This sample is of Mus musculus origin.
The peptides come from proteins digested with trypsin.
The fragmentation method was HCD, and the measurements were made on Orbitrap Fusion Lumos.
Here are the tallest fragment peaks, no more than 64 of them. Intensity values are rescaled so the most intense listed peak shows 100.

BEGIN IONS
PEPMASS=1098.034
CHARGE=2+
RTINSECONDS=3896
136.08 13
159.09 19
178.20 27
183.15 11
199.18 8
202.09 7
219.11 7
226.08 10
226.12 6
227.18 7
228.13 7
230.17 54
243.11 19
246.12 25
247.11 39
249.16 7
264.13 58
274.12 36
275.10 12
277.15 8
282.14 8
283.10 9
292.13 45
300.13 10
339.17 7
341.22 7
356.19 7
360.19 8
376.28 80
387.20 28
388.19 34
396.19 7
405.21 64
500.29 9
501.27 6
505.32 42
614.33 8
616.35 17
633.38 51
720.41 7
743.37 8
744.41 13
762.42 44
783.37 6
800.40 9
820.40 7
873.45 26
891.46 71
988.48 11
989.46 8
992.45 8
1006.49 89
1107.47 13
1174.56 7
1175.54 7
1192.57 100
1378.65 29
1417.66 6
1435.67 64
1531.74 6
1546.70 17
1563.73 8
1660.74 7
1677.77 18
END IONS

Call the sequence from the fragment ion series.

Converting the precursor at m/z 1098.034 (2+) to neutral mass gives 2194.053 Da.

y ladder (C-terminus first), start = water + proton (19.018):
y1 376.28: +357.26 = K(+229.16)
y2 505.32: +129.04 = E
y3 633.38: +128.06 = Q
y4 762.42: +129.04 = E
y5 891.46: +129.04 = E
y6 1006.49: +115.03 = D
y7 1192.57: +186.08 = W
y8 1378.65: +186.08 = W
y9 1435.67: +57.02 = G
y10 1563.73: +128.06 = Q
y11 1677.77: +114.04 = N
The whole peptide (MH+) lies 517.29 above the last y ion, matching a gap consistent with C(+57.02) + K(+229.16)

Take a proton (1.007) as the start and read the b series from the N-terminus:
b2 292.13: +291.12 = a gap consistent with Q + Y
b3 405.21: +113.08 = L/I

The complement of y 1677.77 lies 113.09 from b 405.21: L/I

Reading, N- to C-terminus: [291.12]LLNQGWWDEEQEK[TMT6plex] (unresolved stretches are given as masses). I and L are not distinguished.

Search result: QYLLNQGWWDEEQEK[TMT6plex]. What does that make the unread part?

Gap 291.12 -> QY (291.122)
Total: 2194.053 Da calculated, 2194.053 Da from the precursor.

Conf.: confident, 99%
Matched peaks: immonium Y (136.08); immonium W (159.09); internal LL-CO (199.18); internal LL (227.18); internal LN (228.13); intact tag (230.17); internal NQ (243.11); internal YL-CO (249.16); a2 (264.13); b2-H2O (274.12); b2-NH3 (275.10); internal YL (277.15); b2 (292.13); internal NQG (300.13); internal LLN (341.22); internal LNQ (356.19); y1 (376.28); b3-H2O (387.20); b3-NH3 (388.19); b3 (405.21); b4-H2O (500.29); b4-NH3 (501.27); y2 (505.32); b5-H2O (614.33); y3-NH3 (616.35); y3 (633.38); b6-NH3 (743.37); y4-H2O (744.41); y4 (762.42); b7-NH3 (800.40); y5-H2O (873.45); y5 (891.46); y6-H2O (988.48); y6-NH3 (989.46); y6 (1006.49); y7-H2O (1174.56); y7-NH3 (1175.54); y7 (1192.57); y8 (1378.65); y9-H2O (1417.66); y9 (1435.67); y10-NH3 (1546.70); y10 (1563.73); y11-NH3 (1660.74); y11 (1677.77)